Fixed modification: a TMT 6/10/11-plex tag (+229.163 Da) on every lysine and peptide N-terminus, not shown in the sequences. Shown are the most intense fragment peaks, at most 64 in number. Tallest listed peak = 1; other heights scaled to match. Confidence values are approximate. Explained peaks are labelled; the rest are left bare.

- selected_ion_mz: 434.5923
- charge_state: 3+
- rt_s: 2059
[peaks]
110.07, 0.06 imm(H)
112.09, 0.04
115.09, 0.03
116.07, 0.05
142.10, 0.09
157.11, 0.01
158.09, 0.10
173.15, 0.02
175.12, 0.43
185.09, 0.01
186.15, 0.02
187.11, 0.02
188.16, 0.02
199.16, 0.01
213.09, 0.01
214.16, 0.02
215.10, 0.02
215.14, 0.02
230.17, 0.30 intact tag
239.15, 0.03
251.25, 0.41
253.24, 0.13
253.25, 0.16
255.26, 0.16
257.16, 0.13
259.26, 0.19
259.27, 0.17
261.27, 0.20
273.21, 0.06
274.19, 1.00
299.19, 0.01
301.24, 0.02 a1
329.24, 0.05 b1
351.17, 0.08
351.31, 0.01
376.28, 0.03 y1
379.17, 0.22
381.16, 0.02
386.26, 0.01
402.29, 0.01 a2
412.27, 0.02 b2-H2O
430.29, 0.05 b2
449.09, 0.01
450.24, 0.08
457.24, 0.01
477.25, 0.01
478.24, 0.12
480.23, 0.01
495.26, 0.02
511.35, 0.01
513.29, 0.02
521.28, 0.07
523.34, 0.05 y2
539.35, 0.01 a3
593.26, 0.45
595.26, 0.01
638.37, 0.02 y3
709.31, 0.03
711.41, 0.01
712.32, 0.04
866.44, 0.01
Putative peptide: VTHPDFK (confidence 90%)
Formula: C55[13C]8H98N12[15N]2O15 | Matched intensity: 12% | Precursor neutral mass: 1300.755 Da

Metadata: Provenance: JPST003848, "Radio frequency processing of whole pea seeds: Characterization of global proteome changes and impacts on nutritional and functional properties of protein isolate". The analysed material came from Lathyrus oleraceus subsp. oleraceus. Conditions of this sample: material: seed protein isolate. The protein sample was treated with trypsin for digestion. The mass spectrometer was Q Exactive.